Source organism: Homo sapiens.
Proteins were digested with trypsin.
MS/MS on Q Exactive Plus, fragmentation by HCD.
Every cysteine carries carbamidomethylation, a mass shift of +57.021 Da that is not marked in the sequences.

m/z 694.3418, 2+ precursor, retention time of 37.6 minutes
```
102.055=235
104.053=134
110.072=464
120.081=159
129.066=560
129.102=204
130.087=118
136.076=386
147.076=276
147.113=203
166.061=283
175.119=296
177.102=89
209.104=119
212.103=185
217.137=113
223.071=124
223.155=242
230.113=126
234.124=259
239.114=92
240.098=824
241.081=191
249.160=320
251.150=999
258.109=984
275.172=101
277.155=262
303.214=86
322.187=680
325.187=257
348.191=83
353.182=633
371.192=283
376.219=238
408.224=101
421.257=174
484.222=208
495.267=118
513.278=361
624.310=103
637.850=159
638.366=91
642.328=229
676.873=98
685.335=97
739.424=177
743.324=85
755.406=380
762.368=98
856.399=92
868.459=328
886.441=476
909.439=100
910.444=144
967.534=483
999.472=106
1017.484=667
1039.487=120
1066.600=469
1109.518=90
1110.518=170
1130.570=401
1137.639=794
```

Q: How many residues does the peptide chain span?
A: Its length is 11 residues.

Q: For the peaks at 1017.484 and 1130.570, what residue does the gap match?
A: The difference is 113.086, which corresponds to leucine or isoleucine (L/I), residue mass 113.084.

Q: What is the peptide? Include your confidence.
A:
#1 EQIMMLEHTQK (prob. 99%)

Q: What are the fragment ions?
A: 102.06: a1, 104.05: immonium M, 110.07: immonium H, 129.10: y1-H2O, 130.09: y1-NH3, 147.11: y1, 230.11: a2, 239.11: int HT, 240.10: b2-H2O, 241.08: b2-NH3, 258.11: b2, 275.17: y2, 353.18: b3-H2O, 371.19: b3, 376.22: y3, 484.22: b4-H2O, 495.27: y4-H2O, 513.28: y4, 624.31: y5-H2O, 685.34: parent-H2O++, 755.41: y6, 886.44: y7, 999.47: y8-H2O, 1017.48: y8, 1130.57: y9

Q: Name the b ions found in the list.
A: b2 and b3.

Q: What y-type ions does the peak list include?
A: y1, y2, y3, y4, y6, y7, y8 and y9.